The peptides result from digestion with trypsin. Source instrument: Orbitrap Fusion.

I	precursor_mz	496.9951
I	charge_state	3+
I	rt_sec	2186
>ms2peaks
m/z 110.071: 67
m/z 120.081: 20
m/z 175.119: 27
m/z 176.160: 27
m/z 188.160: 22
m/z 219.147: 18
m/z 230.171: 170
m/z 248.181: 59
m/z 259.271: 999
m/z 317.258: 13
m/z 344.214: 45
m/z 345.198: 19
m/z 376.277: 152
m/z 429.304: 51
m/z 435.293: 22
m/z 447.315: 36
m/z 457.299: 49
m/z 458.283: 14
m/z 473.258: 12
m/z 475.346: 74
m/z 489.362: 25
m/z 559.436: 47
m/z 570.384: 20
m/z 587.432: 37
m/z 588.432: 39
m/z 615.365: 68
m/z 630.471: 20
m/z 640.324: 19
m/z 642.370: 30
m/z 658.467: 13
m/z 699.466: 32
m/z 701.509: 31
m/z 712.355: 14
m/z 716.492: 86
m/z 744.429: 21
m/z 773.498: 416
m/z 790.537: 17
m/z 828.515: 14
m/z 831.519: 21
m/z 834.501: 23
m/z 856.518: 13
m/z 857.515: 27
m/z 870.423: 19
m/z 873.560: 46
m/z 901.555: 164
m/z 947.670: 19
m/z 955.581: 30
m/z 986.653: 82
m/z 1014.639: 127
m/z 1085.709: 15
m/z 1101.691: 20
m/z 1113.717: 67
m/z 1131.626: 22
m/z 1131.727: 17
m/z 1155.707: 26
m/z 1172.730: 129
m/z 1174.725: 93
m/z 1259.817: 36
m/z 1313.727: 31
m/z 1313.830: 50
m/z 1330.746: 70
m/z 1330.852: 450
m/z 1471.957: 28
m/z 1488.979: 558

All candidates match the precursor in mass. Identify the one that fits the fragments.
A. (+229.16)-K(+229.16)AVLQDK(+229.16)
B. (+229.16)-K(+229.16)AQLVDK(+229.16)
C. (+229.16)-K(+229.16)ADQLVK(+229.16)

Result: C, (+229.16)-K(+229.16)ADQLVK(+229.16). How many b and y ions match? 5 for A, 5 for B and 11 for C.

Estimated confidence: 99%
Assigned peaks: 230.171 cleaved tag; 376.277 y1; 475.346 y2; 559.436 a1; 587.432 b1; 588.432 y3; 630.471 a2; 658.467 b2; 699.466 y4-NH3; 716.492 y4; 773.498 b3; 831.519 y5; 873.560 a4; 901.555 b4; 1014.639 b5; 1085.709 a6; 1113.717 b6; 1488.979 prec